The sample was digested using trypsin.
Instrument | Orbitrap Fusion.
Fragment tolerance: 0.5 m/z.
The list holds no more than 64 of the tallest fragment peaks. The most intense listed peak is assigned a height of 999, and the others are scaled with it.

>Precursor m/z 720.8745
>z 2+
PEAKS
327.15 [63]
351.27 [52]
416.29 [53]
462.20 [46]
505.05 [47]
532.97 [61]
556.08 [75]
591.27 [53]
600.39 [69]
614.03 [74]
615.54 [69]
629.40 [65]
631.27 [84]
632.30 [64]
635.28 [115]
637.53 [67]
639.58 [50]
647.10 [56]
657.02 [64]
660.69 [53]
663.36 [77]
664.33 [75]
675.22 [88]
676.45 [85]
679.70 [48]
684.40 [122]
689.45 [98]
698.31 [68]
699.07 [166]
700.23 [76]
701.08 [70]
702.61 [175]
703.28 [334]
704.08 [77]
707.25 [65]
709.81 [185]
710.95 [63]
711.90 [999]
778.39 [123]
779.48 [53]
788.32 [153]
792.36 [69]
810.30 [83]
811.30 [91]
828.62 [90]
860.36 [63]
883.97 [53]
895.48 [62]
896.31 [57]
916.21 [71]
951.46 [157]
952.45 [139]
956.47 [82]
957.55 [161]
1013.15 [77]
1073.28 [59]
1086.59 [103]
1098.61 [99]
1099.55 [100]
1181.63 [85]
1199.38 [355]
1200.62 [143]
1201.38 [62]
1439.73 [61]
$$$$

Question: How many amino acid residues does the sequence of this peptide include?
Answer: Number of residues: 11.

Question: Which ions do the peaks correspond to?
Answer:
y5	675.22
y6	788.32
y7	951.46
y8	1098.61
y9	1199.38
y9++	600.39
b7	895.48
y9-H2O	1181.63
b5-H2O	635.28
a4	462.20
precursor-H2O++	711.90

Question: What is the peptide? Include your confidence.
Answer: LQTFYIEELER
Probability correct: 99%
Not ruled out: nothing close

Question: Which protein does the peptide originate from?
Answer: Chlororespiratory reduction31 (KP509_13G031600, A0A8T2TEH5), residues 219 to 229.

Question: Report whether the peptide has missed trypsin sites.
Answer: No site was missed.